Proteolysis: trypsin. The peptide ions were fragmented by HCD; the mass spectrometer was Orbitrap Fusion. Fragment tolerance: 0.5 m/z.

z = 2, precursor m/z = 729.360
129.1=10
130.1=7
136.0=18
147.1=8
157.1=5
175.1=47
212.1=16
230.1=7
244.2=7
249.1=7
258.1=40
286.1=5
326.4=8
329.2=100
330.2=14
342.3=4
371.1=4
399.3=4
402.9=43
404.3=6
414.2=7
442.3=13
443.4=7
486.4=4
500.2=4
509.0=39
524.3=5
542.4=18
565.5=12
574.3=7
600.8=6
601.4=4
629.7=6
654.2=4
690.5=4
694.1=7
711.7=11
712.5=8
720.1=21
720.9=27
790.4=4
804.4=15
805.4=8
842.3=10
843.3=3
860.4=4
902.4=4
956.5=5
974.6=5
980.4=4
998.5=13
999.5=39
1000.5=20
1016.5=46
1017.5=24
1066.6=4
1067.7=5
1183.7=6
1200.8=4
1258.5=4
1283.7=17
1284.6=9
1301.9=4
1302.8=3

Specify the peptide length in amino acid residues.
Residues: 12.

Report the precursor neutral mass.
1456.705 Da = 2 × (m/z − 1.00728).

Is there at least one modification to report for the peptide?
No, nothing to report.

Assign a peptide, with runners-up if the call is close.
{"AWAIPDTEQRDR": "99%"}

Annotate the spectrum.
{"y1": 175.1, "y4": 574.3, "y6": 804.4, "y6(2+)": 402.9, "y8": 1016.5, "y8(2+)": 509.0, "y9(2+)": 565.5, "y10": 1200.8, "y10(2+)": 600.8, "y11(2+)": 694.1, "b2": 258.1, "b3": 329.2, "b4": 442.3, "b6": 654.2, "b11": 1283.7, "y1-H2O": 157.1, "y7-NH3": 902.4, "y8-H2O": 998.5, "y8-NH3": 999.5, "y10-NH3": 1183.7, "a2": 230.1, "a4": 414.2, "y6 isotope": 805.4, "y8-NH3 isotope": 1000.5, "y8 isotope": 1017.5, "b11 isotope": 1284.6}

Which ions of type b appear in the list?
b2, b3, b4, b6 and b11.

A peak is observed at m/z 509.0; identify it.
The annotation at m/z 509.0 is y8(2+), which stands for the last 8 residues (PDTEQRDR), charge 2+.

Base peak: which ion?
m/z 329.2 is b3: the first 3 residues (AWA), charge 1+.

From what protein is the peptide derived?
Exocyst complex component 7 (EXOC7, Q9UPT5), residues 672 to 683.